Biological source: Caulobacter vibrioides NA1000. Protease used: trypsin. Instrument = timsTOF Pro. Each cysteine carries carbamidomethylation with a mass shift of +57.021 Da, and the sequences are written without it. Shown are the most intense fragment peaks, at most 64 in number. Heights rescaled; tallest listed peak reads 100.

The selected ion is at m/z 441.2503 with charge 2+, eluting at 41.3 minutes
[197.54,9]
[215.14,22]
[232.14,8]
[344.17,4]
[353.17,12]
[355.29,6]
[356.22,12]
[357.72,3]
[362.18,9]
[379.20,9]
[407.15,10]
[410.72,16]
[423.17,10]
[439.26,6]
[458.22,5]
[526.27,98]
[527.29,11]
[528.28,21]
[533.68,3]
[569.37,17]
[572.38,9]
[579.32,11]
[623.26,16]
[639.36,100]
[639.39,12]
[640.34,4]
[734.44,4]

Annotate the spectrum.
ion	m/z
a2	215.14
y2	232.14
b3	356.22
y3-NH3	362.18
y4	526.27
y5	639.36

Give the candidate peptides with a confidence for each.
EIIFFGR, almost certain, 98%

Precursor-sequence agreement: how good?
The calculated m/z is 441.2476, so the error is +6.1 ppm.

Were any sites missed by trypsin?
No.